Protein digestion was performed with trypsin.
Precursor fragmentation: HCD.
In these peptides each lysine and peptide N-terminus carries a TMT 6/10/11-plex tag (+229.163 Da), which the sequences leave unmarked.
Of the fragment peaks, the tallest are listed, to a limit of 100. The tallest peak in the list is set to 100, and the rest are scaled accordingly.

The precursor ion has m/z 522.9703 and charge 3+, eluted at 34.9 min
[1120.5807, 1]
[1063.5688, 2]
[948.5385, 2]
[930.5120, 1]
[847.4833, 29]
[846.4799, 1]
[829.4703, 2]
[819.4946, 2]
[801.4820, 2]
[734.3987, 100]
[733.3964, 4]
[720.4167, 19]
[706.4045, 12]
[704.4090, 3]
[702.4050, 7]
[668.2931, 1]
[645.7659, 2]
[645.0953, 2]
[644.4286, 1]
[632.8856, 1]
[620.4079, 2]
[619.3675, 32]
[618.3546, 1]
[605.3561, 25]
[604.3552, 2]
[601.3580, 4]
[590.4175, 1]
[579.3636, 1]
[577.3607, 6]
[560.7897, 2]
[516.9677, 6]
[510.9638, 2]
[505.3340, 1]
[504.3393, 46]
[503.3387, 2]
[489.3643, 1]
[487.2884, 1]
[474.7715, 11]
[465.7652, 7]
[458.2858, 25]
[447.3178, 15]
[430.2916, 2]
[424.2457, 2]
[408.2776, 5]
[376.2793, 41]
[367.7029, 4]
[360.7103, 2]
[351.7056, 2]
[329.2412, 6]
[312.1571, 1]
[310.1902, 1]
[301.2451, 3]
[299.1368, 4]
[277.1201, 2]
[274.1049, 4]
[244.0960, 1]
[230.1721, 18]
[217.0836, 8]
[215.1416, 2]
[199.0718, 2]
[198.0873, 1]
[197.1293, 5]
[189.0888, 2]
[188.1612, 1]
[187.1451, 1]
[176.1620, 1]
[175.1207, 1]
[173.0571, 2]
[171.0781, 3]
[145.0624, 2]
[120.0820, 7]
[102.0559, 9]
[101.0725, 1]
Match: VEFEITDGAK [very high]
Mass error: +11.7 ppm; Bonds covered: 9 of 9; Neutral mass: 1565.889 Da; Residues the ladder does not order: none
Identified fragments:
376.2793	y1
447.3178	y2
504.3393	y3
619.3675	y4
310.1902	y4^2
720.4167	y5
360.7103	y5^2
329.2412	b1
458.2858	b2
605.3561	b3
734.3987	b4
847.4833	b5
948.5385	b6
1063.5688	b7
1120.5807	b8
601.3580	y4-H2O
702.4050	y5-H2O
351.7056	y5-H2O^2
829.4703	b5-H2O
301.2451	a1
430.2916	a2
577.3607	a3
706.4045	a4
819.4946	a5
516.9677	precursor-H2O^3
145.0624	internal-DG-CO
173.0571	internal-DG
187.1451	internal-IT-CO
189.0888	internal-TD-CO
197.1293	internal-IT-H2O
199.0718	internal-TD-H2O
215.1416	internal-IT
217.0836	internal-TD
244.0960	internal-DGA
274.1049	internal-TDG
277.1201	internal-EF
102.0559	Imm-E
120.0820	Imm-F
230.1721	cleaved tag